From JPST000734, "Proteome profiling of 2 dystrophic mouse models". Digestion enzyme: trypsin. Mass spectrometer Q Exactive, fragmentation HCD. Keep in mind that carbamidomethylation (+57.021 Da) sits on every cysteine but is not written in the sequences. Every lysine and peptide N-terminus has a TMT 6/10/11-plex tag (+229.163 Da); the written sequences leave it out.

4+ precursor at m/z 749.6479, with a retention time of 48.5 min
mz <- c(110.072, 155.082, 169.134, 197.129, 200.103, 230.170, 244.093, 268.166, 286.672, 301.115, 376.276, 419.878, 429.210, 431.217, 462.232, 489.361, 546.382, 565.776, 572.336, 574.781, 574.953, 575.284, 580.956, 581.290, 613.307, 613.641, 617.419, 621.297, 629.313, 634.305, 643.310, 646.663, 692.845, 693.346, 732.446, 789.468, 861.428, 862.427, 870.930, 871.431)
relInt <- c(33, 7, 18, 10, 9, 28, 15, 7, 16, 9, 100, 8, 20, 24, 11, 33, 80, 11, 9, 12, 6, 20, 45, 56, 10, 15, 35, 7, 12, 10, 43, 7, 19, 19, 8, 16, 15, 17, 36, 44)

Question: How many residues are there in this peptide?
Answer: Residue count: 25.

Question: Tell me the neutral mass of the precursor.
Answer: Taking the proton mass 1.00728 off the m/z and then multiplying by 4 gives 2994.562 Da.

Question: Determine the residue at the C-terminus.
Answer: That is lysine (K).

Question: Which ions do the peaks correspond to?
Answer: 376.276 [y1]; 489.361 [y2]; 546.382 [y3]; 617.419 [y4]; 732.446 [y5]; 789.468 [y6]; 572.336 [b3]; 286.672 [b3^2]; 861.428 [b6]; 431.217 [b6^2]; 574.781 [b8^2]; 643.310 [b9^2]; 429.210 [b9^3]; 692.845 [b10^2]; 462.232 [b10^3]; 870.930 [b13^2]; 580.956 [b13^3]; 613.307 [b14^3]; 565.776 [b8-H2O^2]; 634.305 [b9-H2O^2]; 169.134 [internal PV-CO]; 197.129 [internal PV]; 200.103 [internal AAG]; 244.093 [internal QD]; 268.166 [internal PVA]; 301.115 [internal GAGD]; 110.072 [immonium H]; 230.170 [intact tag]; 581.290 [b13^3 iso1]; 613.641 [b14^3 iso1]; 693.346 [b10^2 iso1]; 871.431 [b13^2 iso1]

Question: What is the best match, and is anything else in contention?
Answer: {"RADSSDWTHVLQDPVAAGAGDAGLK": 0.99}

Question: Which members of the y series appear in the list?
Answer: y1, y2, y3, y4, y5 and y6.

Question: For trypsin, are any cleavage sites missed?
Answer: Number missed: 1, directly after R1.

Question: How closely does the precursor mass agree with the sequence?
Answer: Referenced to the computed m/z of 749.6464, the error is +2.0 ppm.